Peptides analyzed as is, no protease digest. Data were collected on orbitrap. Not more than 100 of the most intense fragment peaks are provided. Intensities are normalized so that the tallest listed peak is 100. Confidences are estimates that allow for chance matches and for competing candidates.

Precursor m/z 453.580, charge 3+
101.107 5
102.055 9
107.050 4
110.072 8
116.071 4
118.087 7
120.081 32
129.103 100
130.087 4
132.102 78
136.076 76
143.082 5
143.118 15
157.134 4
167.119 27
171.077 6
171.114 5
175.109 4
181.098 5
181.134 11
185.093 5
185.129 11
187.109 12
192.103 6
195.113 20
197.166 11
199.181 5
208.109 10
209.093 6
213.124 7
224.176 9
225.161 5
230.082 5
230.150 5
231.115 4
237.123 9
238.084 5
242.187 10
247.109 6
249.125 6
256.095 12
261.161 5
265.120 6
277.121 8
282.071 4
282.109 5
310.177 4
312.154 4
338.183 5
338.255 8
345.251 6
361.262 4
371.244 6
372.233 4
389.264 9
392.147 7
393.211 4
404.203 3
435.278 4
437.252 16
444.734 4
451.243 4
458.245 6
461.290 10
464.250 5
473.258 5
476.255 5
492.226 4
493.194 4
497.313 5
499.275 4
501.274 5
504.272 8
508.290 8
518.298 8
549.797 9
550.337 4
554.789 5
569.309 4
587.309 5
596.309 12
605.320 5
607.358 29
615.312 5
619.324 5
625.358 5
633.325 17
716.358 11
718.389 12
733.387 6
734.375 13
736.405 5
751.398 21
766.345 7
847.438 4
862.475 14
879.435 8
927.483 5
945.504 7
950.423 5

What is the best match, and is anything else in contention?
1) KLFEDTKYTTL (near certain)

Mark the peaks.
101.107 = a1+, 102.055 = imm E, 120.081 = imm F, 132.102 = y1+, 136.076 = imm Y, 224.176 = b2-H2O+, 225.161 = b2-NH3+, 242.187 = b2+, 361.262 = a3+, 371.244 = b3-H2O+, 372.233 = b3-NH3+, 392.147 = internal FED, 493.194 = internal FEDT, 501.274 = b4-NH3+, 518.298 = b4+, 554.789 = b9-H2O++, 615.312 = b5-H2O+, 625.358 = y5+, 633.325 = b5+, 716.358 = b6-H2O+, 734.375 = b6+, 862.475 = b7+

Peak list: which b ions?
b2, b4, b5, b6 and b7.

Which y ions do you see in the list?
y1 and y5.